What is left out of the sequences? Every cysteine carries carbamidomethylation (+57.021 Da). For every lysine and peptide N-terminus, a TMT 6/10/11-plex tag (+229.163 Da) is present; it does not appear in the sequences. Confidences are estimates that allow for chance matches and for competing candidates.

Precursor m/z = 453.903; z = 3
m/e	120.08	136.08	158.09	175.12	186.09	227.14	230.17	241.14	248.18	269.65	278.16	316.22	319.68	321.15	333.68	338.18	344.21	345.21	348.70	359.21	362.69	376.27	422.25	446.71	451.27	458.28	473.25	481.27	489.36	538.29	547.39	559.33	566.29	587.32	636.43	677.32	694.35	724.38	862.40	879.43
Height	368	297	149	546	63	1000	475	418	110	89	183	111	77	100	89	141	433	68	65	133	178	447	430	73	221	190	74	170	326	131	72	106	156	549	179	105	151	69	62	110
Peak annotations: 136.08 imm(Y) | 158.09 y1-17 | 175.12 y1 | 186.09 GQ internal | 230.17 whole tag | 241.14 b3^2+ | 269.65 b4^2+ | 316.22 a2 | 321.15 y2-17 | 333.68 b5^2+ | 338.18 y2 | 344.21 b2 | 446.71 b7-17^2+ | 451.27 y3 | 481.27 b3 | 538.29 b4 | 566.29 y4 | 677.32 y5-17 | 694.35 y5 | 862.40 y7-17 | 879.43 y7
Proposed peptides:
1. GGHGQQDLYR (confidence 99%)
Mods: only the fixed ones | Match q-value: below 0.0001 | Protein: TBC1 domain family member 10B (TBC1D10B, Q4KMP7) | Protein positions: 421-430 | Species: Homo sapiens | Observed mass: 1358.687 Da | Residues the ladder does not order: G1-G2

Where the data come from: This sample is of Homo sapiens origin. Recorded for this sample: strain: SaOS-2; material: osteosarcoma cells; tmt mix: MST4 overexpression and empty vector control, three replicates each. The enzyme used for digestion was trypsin. Peptides were fragmented with HCD and the spectra were recorded on Orbitrap Fusion.